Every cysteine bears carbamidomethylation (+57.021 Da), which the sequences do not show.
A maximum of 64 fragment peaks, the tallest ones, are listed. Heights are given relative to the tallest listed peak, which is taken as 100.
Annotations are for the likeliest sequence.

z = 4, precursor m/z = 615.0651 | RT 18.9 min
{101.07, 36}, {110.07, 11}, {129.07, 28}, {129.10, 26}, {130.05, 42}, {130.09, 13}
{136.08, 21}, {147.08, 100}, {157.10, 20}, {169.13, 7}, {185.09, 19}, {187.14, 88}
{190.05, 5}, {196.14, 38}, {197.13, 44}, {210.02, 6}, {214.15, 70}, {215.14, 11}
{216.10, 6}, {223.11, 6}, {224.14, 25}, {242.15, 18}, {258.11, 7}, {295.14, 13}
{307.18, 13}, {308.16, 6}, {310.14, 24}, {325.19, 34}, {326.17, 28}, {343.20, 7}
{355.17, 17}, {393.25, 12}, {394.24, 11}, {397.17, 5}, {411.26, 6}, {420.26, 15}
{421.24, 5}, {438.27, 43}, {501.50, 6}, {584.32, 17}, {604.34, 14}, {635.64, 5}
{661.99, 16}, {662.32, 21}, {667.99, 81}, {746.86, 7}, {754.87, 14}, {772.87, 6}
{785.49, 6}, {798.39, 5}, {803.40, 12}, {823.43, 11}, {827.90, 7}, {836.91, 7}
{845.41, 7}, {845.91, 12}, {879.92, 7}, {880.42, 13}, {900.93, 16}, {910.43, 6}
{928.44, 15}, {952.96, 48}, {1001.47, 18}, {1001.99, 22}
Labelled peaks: 147.08 [y1 +Q]; 310.14 [y2 +Y]; 397.17 [y3 +S]; 823.43 [y7]; 845.41 [y14^2]; 952.96 [y16^2 +SQ]; 635.64 [y16^3]; 1001.47 [y17^2 +P]; 667.99 [y17^3]; 242.15 [b2 +QI]; 343.20 [b3 +T]; 910.43 [b16^2]; 129.07 [y1-H2O]; 130.05 [y1-NH3]; 836.91 [y14-NH3^2]; 900.93 [y15-NH3^2]; 224.14 [b2-H2O]; 325.19 [b3-H2O]; 326.17 [b3-NH3]; 438.27 [b4-H2O]; 101.07 [a1]; 214.15 [a2]; 157.10 [internal PS-CO]; 185.09 [internal PS]; 187.14 [internal IT-CO]; 197.13 [internal IT-H2O]; 215.14 [internal IT]; 216.10 [internal SQ]; 258.11 [internal QE]; 110.07 [immonium H]; 136.08 [immonium Y]; 845.91 [y14^2+i]
Match: QITIPSQEQEHSQKANKISYQ (confidence 0.99)
PTMs: none; Chemical formula: C105H169N31O37; Organism: Homo sapiens

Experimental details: The analysed material came from Homo sapiens. Sample conditions: material: ejaculated spermatozoa. These are HCD spectra.